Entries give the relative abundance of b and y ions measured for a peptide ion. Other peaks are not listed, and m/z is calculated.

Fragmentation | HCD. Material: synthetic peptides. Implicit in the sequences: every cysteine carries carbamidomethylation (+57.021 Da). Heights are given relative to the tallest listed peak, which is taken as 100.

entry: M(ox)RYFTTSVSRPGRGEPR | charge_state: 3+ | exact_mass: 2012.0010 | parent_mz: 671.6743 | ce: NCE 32
No.;Mass;I;ion
1;175.119;10;y1+
2;272.172;100;y2+
3;304.144;4;b2+
4;384.709;3;y7++
5;458.236;4;y4+
6;599.326;3;y11++
7;623.306;9;b10++
8;671.832;47;b11++
9;700.374;2;y13++
10;768.411;6;y7+
11;773.908;3;y14++
12;778.394;2;b13++
13;806.904;7;b14++
14;855.440;10;y15++
15;871.426;24;b15++

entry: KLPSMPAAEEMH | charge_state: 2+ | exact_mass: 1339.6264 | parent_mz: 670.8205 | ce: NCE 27
No.;Mass;I;ion
1;156.077;100;y1+
2;242.186;24;b2+
3;287.117;7;y2+
4;392.668;3;y7++
5;458.189;6;y8++
6;545.202;3;y4+
7;550.231;75;y10++
8;557.312;4;b5+
9;606.773;9;y11++
10;616.240;3;y5+
11;784.329;59;y7+
12;915.370;9;y8+
13;1002.402;8;y9+
14;1054.524;6;b10+
15;1099.455;57;y10+
16;1185.564;7;b11+
17;1212.539;3;y11+

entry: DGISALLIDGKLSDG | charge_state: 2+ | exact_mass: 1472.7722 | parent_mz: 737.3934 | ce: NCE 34
No.;Mass;I;ion
1;173.056;27;b2+
2;191.066;33;y2+
3;278.098;17;y3+
4;286.140;97;b3+
5;373.172;45;b4+
6;391.182;13;y4+
7;444.209;81;b5+
8;519.277;35;y5+
9;557.293;78;b6+
10;576.299;97;y6+
11;670.377;31;b7+
12;691.326;100;y7+
13;783.461;5;b8+
14;804.410;94;y8+
15;917.494;65;y9+
16;1030.578;32;y10+
17;1083.604;4;b11+
18;1101.615;12;y11+
19;1188.647;25;y12+
20;1196.688;8;b12+

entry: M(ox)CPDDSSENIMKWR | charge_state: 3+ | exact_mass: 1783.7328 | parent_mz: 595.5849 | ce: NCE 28
No.;Mass;I;ion
1;175.119;7;y1+
2;308.073;18;b2+
3;361.198;5;y2+
4;367.213;1;y5++
5;424.234;2;y6++
6;489.293;4;y3+
7;532.271;2;y8++
8;575.787;5;y9++
9;620.334;11;y4+
10;633.301;6;y10++
11;635.180;1;b5+
12;690.814;8;y11++
13;722.212;1;b6+
14;739.341;100;y12++
15;819.356;7;y13++
16;847.461;5;y6+
17;976.503;2;y7+
18;1063.535;3;y8+
19;1150.567;2;y9+
20;1265.594;1;y10+

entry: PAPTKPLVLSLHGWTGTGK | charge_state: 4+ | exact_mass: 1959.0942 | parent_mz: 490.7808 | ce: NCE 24
No.;Mass;I;ion
1;147.113;3;y1+
2;169.097;20;b2+
3;296.676;1;b6++
4;305.182;1;y3+
5;353.218;3;b7++
6;367.198;2;b4+
7;418.924;3;b12+++
8;422.209;4;y8++
9;437.931;1;b13+++
10;463.251;2;y5+
11;489.277;17;y14+++
12;495.293;2;b5+
13;499.957;2;b14+++
14;522.267;2;y10++
15;531.975;2;y15+++
16;578.809;9;y11++
17;592.345;4;b6+
18;598.009;100;y17+++
19;605.337;1;b18+++
20;621.688;21;y18+++
21;628.343;9;y12++
22;649.330;2;y6+
23;684.885;3;y13++
24;706.352;8;y7+
25;733.412;16;y14++
26;797.459;2;y15++
27;843.411;3;y8+